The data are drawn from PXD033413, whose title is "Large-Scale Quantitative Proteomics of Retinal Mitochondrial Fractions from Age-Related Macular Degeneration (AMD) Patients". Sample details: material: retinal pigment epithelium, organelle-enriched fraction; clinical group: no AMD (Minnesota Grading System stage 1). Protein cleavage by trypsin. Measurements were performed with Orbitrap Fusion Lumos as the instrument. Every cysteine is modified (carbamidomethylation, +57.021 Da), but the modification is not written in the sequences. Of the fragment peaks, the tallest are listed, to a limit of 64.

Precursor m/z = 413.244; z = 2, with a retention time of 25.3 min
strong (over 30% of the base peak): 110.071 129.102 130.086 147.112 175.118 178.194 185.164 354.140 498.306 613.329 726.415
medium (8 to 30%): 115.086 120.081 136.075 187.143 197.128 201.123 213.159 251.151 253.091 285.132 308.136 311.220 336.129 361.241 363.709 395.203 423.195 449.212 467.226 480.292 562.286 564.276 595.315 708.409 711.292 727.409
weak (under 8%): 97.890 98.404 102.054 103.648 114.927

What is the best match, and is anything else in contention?
VIDHTIK (confidence 99%)

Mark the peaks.
- 110.071: H immonium
- 129.102: y1-H2O
- 130.086: y1-NH3
- 147.112: y1
- 185.164: a2
- 213.159: b2
- 253.091: int(DH)
- 336.129: int(DHT-H2O)
- 354.140: int(DHT)
- 361.241: y3
- 363.709: y6 2+
- 467.226: int(IDHT)
- 480.292: y4-H2O
- 498.306: y4
- 595.315: y5-H2O
- 613.329: y5
- 708.409: y6-H2O
- 726.415: y6